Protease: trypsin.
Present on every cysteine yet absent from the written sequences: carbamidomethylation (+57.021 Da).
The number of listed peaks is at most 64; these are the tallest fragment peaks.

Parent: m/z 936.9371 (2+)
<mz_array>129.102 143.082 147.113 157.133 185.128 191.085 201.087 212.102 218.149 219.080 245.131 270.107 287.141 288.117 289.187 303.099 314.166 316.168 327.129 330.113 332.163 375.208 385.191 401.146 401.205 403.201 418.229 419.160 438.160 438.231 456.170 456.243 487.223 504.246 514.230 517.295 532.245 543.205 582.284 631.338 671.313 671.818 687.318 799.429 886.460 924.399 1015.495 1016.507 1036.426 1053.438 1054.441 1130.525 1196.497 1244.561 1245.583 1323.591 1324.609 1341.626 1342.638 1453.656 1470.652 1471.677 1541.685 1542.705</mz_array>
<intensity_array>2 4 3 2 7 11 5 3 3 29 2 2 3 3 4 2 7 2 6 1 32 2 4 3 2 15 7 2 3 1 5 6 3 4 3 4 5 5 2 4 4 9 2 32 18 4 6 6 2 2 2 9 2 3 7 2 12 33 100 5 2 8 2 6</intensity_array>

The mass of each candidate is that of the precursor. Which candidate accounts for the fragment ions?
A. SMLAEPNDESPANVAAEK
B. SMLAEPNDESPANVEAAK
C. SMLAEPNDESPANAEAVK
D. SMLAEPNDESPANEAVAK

Answer: B, SMLAEPNDESPANVEAAK. How many b and y ions match? 17 for A, 19 for B, 16 for C and 17 for D.

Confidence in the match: 0.99
Identified fragments: y1 at 147.113, y2 at 218.149, y3 at 289.187, y4 at 418.229, y5 at 517.295, y6 at 631.338, y8 at 799.429, y9 at 886.460, y10 at 1015.495, y11 at 1130.525, y12 at 1244.561, y13 at 1341.626, y13^2 at 671.313, y14 at 1470.652, y15 at 1541.685, b2 at 219.080, b3 at 332.163, b4 at 403.201, b5 at 532.245, y1-H2O at 129.102, y4-NH3 at 401.205, y13-NH3 at 1324.609, y14-NH3 at 1453.656, b4-H2O at 385.191, b5-H2O at 514.230, a2 at 191.085, a4 at 375.208, a5 at 504.246, int. AA at 143.082, int. LA-CO at 157.133, int. LA at 185.128, int. AE at 201.087, int. PN at 212.102, int. ML at 245.131, int. MLA at 316.168, int. PND at 327.129, int. EPND at 456.170, int. PNDES at 543.205, int. PANVEA at 582.284, y10+i at 1016.507